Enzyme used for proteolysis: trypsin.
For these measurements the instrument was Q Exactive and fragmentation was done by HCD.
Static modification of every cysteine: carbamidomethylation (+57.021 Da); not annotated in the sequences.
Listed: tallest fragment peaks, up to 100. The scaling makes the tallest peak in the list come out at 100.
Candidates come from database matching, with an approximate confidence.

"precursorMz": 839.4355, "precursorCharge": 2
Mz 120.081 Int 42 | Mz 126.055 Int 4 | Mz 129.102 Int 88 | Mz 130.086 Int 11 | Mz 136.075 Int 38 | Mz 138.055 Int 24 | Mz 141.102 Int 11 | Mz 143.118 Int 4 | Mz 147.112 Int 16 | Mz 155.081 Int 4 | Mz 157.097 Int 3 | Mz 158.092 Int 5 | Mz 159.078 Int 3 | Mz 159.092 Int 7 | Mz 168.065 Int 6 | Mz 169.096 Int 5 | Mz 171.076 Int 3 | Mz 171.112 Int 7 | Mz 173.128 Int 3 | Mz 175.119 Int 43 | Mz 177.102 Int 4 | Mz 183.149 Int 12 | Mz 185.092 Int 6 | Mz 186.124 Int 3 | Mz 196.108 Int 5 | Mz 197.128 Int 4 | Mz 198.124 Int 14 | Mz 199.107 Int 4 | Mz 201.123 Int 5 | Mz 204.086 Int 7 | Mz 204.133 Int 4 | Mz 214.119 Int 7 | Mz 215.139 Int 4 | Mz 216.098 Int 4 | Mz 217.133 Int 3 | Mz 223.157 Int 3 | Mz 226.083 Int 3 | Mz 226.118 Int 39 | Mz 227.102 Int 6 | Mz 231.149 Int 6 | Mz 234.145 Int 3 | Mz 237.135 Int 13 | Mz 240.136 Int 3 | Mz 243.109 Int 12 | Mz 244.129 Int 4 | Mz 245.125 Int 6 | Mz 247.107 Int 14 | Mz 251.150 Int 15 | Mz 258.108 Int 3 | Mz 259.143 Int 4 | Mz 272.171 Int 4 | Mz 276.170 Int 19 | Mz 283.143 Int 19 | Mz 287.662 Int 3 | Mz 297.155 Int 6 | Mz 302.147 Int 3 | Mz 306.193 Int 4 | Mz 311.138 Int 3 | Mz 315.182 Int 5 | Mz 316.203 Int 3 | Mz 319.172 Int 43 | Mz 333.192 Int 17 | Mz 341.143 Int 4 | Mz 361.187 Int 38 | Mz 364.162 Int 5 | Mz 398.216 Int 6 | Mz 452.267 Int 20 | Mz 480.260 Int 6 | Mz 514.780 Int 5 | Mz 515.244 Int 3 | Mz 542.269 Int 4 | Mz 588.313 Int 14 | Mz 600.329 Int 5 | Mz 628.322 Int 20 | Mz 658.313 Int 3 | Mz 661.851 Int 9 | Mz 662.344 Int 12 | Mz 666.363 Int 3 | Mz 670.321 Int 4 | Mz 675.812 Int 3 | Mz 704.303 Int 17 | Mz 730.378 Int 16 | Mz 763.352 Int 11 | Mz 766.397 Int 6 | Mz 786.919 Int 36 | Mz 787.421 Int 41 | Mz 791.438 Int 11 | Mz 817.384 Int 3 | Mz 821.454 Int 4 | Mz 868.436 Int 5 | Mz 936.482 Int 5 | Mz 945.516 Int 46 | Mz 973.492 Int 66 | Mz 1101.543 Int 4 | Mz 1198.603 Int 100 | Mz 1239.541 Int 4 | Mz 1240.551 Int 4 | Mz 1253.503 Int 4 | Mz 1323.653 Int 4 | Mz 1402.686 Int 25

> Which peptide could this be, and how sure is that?
#1 FKGFPQPILSEDGSR: 0.99

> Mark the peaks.
y11 1198.603
y9 973.492
y1 175.119
y3 319.172
imm F 120.081
y13 1402.686
a4 452.267
b2 276.170
b3 333.192
y7 763.352
b4 480.260
y2-17 245.125
y1-17 158.092
b3-18 315.182
y10 1101.543
b2-17 259.143
y10-18^2 542.269
y3-17 302.147

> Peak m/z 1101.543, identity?
The ion y10 gives the peak at m/z 1101.543; it corresponds to the last 10 residues (QPILSEDGSR), charge 1+.